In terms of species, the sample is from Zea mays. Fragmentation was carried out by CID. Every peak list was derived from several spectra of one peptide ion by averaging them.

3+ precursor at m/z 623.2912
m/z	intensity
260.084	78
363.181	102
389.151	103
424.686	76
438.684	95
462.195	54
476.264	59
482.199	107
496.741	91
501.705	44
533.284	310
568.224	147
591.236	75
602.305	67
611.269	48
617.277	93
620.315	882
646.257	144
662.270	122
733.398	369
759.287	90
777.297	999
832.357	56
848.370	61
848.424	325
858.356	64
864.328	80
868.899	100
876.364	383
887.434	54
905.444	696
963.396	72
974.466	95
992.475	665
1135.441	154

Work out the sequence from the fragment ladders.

The precursor ion at m/z 623.2912 carries charge 3+, so its neutral mass is 1866.852 Da.

y series, reading in from the C-terminus, initial value water plus a proton (19.018):
y? 363.181: +344.163 = a gap that this step does not resolve
y? 476.264: +113.083 = L/I
y? 533.284: +57.020 = G
y? 620.315: +87.031 = S
y? 733.398: +113.083 = L/I
y? 848.424: +115.026 = D
y? 905.444: +57.020 = G
y? 992.475: +87.031 = S
Taking the last y ion from MH+ leaves 875.38 = a gap that this step does not resolve

b series, read from the N-terminus, beginning at a proton (1.007):
b? 462.195: +461.188 = a gap that this step does not resolve
b? 591.236: +129.041 = E
b? 662.270: +71.034 = A
b? 777.297: +115.027 = D
b? 876.364: +99.067 = V
b? 963.396: +87.032 = S
b? 1135.441: +172.045 = tentatively D + G, order unknown

Partial sequence: <461.188>EADVSGDLSGL<344.163>. L = Leu or Ile.

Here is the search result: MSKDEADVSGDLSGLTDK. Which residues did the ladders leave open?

461.188: MSKD, 461.194 by calculation
344.163: TDK, 344.170 by calculation
Whole peptide: calculated 1866.852 Da, measured 1866.852.

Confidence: 99%
Peak labels: 260.084 is internal-SGD, 363.181 is y3, 389.151 is b7^2, 438.684 is b8^2, 462.195 is b4, 476.264 is y4, 482.199 is b9^2, 496.741 is y10^2, 501.705 is b10-18^2, 533.284 is y5, 568.224 is b11^2, 591.236 is b5, 602.305 is y6-18, 617.277 is p-18^3, 620.315 is y6, 662.270 is b6, 733.398 is y7, 759.287 is b7-18, 777.297 is b7, 848.370 is a8, 848.424 is y8, 858.356 is b8-18, 868.899 is y17^2, 876.364 is b8, 887.434 is y9-18, 905.444 is y9, 963.396 is b9, 974.466 is y10-18, 992.475 is y10, 1135.441 is b11